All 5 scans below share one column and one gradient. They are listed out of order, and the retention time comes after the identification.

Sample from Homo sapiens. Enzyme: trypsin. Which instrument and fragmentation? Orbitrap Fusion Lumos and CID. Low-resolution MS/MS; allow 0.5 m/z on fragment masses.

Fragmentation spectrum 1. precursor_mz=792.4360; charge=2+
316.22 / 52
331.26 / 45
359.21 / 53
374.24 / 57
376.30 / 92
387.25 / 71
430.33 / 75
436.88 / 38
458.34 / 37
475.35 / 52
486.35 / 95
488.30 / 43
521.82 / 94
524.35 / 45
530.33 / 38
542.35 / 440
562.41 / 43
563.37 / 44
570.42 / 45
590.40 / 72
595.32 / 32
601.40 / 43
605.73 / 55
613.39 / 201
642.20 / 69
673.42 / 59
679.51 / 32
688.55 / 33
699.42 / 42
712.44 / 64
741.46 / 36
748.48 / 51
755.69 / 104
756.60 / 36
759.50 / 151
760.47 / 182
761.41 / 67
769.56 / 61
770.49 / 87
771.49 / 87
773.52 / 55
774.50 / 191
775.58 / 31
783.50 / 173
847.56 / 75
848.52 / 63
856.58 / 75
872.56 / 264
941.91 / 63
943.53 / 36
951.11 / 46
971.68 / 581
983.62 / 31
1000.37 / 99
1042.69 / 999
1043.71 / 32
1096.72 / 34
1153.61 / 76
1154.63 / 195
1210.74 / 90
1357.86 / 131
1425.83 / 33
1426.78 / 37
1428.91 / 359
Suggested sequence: [+229.1629]-EELSALVAPAFAH (0.99)
Explained peaks:
| m/z | ion |
|---|---|
| 374.24 | y3 |
| 542.35 | y5 |
| 613.39 | y6 |
| 712.44 | y7 |
| 983.62 | y10 |
| 1096.72 | y11 |
| 359.21 | b1 |
| 488.30 | b2 |
| 601.40 | b3 |
| 688.55 | b4 |
| 759.50 | b5 |
| 872.56 | b6 |
| 971.68 | b7 |
| 1042.69 | b8 |
| 1210.74 | b10 |
| 1357.86 | b11 |
| 1428.91 | b12 |
| 524.35 | y5-18 |
| 741.46 | b5-18 |
| 331.26 | a1 |
| 783.50 | parent-18^2 |
| 1043.71 | b8 13C |
Recorded at 175.3 min

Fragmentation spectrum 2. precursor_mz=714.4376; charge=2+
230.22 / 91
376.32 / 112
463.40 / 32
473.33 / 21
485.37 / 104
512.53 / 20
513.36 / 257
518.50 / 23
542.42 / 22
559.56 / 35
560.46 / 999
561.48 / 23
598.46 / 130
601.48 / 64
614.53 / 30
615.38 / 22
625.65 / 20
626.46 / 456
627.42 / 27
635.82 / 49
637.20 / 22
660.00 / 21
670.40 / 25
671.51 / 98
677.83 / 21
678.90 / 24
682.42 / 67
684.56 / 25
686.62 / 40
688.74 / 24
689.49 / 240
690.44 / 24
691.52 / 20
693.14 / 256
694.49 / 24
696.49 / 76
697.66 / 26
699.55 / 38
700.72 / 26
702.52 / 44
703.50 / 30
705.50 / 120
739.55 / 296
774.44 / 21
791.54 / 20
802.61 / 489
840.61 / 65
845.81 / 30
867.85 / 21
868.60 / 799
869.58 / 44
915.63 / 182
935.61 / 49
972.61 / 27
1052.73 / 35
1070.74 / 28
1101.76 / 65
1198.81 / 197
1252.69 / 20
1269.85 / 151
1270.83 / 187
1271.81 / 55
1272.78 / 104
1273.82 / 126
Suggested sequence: [+229.1629]-PWILEPSK[+229.1629] (0.99)
Explained peaks:
| m/z | ion |
|---|---|
| 376.32 | y1 |
| 463.40 | y2 |
| 560.46 | y3 |
| 689.49 | y4 |
| 802.61 | y5 |
| 915.63 | y6 |
| 1101.76 | y7 |
| 513.36 | b2 |
| 626.46 | b3 |
| 739.55 | b4 |
| 868.60 | b5 |
| 1052.73 | b7 |
| 671.51 | y4-18 |
| 485.37 | a2 |
| 598.46 | a3 |
| 840.61 | a5 |
| 705.50 | parent-18^2 |
| 561.48 | y3 13C |
| 627.42 | b3 13C |
| 690.44 | y4 13C |
| 869.58 | b5 13C |
Recorded at 153.9 min

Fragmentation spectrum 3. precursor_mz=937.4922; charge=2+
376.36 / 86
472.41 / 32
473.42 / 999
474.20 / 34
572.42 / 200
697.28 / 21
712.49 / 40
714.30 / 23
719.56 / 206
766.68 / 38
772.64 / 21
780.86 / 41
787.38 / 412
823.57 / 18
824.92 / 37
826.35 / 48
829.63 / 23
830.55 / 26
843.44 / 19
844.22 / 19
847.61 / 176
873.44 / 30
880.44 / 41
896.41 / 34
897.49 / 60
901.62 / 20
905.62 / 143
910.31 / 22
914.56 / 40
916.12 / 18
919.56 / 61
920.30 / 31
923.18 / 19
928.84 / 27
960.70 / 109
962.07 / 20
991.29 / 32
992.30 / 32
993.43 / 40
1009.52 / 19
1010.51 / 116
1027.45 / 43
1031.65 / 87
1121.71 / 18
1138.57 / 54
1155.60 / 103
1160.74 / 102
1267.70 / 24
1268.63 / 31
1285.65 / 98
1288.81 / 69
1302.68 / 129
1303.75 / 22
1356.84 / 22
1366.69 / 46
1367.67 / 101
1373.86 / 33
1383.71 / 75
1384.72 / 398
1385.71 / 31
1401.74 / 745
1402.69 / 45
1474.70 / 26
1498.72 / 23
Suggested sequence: NNGNWQEALQFVPK[+229.1629] (0.99)
Explained peaks:
| m/z | ion |
|---|---|
| 376.36 | y1 |
| 473.42 | y2 |
| 572.42 | y3 |
| 719.56 | y4 |
| 847.61 | y5 |
| 960.70 | y6 |
| 1031.65 | y7 |
| 1160.74 | y8 |
| 1288.81 | y9 |
| 714.30 | b6 |
| 843.44 | b7 |
| 914.56 | b8 |
| 1027.45 | b9 |
| 1155.60 | b10 |
| 1302.68 | b11 |
| 1401.74 | b12 |
| 1498.72 | b13 |
| 829.63 | y5-18 |
| 830.55 | y5-17 |
| 697.28 | b6-17 |
| 826.35 | b7-17 |
| 896.41 | b8-18 |
| 897.49 | b8-17 |
| 1009.52 | b9-18 |
| 1010.51 | b9-17 |
| 1138.57 | b10-17 |
| 1285.65 | b11-17 |
| 1383.71 | b12-18 |
| 1384.72 | b12-17 |
| 1303.75 | b11 13C |
| 1385.71 | b12-17 13C |
| 1402.69 | b12 13C |
Recorded at 166.3 min

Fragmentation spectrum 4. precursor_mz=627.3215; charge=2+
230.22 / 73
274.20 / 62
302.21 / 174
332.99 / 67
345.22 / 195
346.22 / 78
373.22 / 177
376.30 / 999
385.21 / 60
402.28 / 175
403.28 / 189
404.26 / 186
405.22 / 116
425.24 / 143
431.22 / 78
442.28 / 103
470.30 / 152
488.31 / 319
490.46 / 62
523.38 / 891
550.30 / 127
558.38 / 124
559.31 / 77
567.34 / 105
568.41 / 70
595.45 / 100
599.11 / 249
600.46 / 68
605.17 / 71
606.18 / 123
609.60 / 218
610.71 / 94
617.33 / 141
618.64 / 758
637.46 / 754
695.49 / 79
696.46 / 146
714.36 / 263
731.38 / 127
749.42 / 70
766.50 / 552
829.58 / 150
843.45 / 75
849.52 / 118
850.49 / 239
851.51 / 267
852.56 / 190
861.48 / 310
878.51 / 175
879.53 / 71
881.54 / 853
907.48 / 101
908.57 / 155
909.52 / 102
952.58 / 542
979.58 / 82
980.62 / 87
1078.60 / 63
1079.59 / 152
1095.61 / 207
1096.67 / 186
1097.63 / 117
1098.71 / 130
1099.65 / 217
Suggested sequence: GPFADENFK[+229.1629] (0.99)
Explained peaks:
| m/z | ion |
|---|---|
| 376.30 | y1 |
| 523.38 | y2 |
| 637.46 | y3 |
| 766.50 | y4 |
| 881.54 | y5 |
| 952.58 | y6 |
| 1099.65 | y7 |
| 550.30 | y7^2 |
| 599.11 | y8^2 |
| 302.21 | b3 |
| 373.22 | b4 |
| 488.31 | b5 |
| 617.33 | b6 |
| 731.38 | b7 |
| 878.51 | b8 |
| 749.42 | y4-17 |
| 470.30 | b5-18 |
| 714.36 | b7-17 |
| 274.20 | a3 |
| 345.22 | a4 |
| 850.49 | a8 |
| 618.64 | parent-18^2 |
| 879.53 | b8 13C |
Recorded at 63.9 min

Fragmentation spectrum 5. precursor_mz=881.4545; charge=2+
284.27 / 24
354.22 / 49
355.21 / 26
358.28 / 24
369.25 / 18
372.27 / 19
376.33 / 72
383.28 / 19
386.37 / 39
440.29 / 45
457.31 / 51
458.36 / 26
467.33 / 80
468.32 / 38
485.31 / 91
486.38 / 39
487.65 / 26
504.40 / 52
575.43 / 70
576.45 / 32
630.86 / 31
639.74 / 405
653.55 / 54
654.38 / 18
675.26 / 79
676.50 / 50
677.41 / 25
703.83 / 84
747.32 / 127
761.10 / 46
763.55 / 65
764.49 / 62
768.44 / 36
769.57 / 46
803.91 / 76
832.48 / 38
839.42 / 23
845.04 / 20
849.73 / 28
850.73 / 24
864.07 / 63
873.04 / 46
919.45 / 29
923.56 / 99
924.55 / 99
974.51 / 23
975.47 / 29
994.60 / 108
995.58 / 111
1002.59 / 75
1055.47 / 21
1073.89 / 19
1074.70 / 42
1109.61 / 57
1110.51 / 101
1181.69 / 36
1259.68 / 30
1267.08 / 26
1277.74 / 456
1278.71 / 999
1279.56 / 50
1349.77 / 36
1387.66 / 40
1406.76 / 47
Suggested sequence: VGLSGAPADAC[+57.0215]STAQK[+229.1629] (0.99)
Explained peaks:
| m/z | ion |
|---|---|
| 376.33 | y1 |
| 504.40 | y2 |
| 575.43 | y3 |
| 676.50 | y4 |
| 763.55 | y5 |
| 923.56 | y6 |
| 994.60 | y7 |
| 1109.61 | y8 |
| 1277.74 | y10 |
| 639.74 | y10^2 |
| 703.83 | y12^2 |
| 747.32 | y13^2 |
| 485.31 | b6 |
| 653.55 | b8 |
| 768.44 | b9 |
| 839.42 | b10 |
| 358.28 | y1-18 |
| 1259.68 | y10-18 |
| 1387.66 | y12-18 |
| 467.33 | b6-18 |
| 386.37 | a5 |
| 457.31 | a6 |
| 576.45 | y3 13C |
| 654.38 | b8 13C |
| 677.41 | y4 13C |
Recorded at 36.9 min